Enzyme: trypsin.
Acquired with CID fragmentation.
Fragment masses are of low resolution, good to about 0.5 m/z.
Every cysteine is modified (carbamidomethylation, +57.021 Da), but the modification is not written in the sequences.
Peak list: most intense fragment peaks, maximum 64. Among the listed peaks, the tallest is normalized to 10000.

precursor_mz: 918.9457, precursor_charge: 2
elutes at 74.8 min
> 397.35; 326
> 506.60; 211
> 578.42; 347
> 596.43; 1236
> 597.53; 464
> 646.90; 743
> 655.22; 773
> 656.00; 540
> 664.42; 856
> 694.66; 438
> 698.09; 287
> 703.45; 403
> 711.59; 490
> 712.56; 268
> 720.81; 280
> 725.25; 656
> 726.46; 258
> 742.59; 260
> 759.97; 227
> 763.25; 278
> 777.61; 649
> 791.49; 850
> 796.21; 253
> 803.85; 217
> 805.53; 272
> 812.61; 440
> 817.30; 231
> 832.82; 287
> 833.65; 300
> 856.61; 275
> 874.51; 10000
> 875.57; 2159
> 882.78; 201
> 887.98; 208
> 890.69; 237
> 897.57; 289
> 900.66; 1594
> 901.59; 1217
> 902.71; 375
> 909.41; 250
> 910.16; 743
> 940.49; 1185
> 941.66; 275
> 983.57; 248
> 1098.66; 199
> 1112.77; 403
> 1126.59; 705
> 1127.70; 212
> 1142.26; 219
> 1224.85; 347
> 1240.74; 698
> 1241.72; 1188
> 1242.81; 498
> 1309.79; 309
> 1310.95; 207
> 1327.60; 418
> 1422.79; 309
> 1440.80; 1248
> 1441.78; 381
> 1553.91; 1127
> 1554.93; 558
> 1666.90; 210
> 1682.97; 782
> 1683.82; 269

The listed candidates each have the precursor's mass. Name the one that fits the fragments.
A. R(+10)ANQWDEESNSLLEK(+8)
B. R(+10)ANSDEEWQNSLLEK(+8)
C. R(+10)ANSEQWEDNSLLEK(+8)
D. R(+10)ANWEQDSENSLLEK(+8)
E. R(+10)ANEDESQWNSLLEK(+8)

The answer is E.

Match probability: 99%
Annotated peaks: 397.35 is y3 | 578.42 is b5-H2O | 596.43 is b5 | 597.53 is y5 | 664.42 is b11^2+ | 711.59 is y6 | 712.56 is y6 isotope | 791.49 is y13-H2O^2+ | 812.61 is b7 | 897.57 is y7 | 910.16 is precursor-H2O^2+ | 940.49 is b8 | 941.66 is b8 isotope | 1098.66 is a9 | 1112.77 is y9 | 1126.59 is b9 | 1127.70 is b9 isotope | 1240.74 is b10 | 1241.72 is y10 | 1242.81 is y10 isotope | 1309.79 is b11-H2O | 1310.95 is b11-H2O isotope | 1327.60 is b11 | 1422.79 is b12-H2O | 1440.80 is b12 | 1441.78 is b12 isotope | 1553.91 is b13 | 1554.93 is b13 isotope | 1682.97 is b14 | 1683.82 is b14 isotope